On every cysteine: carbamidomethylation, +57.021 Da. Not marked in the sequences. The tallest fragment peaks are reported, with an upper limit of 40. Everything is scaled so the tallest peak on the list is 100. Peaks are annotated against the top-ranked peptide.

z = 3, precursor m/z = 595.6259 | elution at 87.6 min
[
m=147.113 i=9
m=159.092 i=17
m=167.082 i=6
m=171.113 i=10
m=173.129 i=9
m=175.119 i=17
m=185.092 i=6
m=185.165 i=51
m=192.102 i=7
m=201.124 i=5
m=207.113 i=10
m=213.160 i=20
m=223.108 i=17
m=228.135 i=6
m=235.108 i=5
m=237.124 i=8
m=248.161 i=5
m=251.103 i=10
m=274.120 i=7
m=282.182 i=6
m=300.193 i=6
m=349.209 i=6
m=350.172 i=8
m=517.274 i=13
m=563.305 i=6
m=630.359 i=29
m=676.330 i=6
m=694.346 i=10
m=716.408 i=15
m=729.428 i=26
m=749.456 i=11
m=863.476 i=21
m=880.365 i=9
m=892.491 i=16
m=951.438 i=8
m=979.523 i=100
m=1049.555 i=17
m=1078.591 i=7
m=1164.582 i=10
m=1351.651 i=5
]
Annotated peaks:
147.113 y1+ +K
716.408 y6+
863.476 y7+ +F
1049.555 y8+ +W
1164.582 y9+ +D
171.113 b2+ +VA
159.092 W immonium
Plausible peptides:
1. VAYTN(+0.98)ADWFNIRGEK (80%)
2. anything else (20%)

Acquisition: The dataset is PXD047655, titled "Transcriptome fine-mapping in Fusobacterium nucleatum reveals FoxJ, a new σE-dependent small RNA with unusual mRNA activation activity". Species of origin: Fusobacterium nucleatum subsp. nucleatum ATCC 23726. The sample: strain: ATCC 23726; material: cells; genome: NZ_CP028109.1. Protein cleavage by trypsin. For these measurements the instrument was Orbitrap Fusion and fragmentation was done by HCD.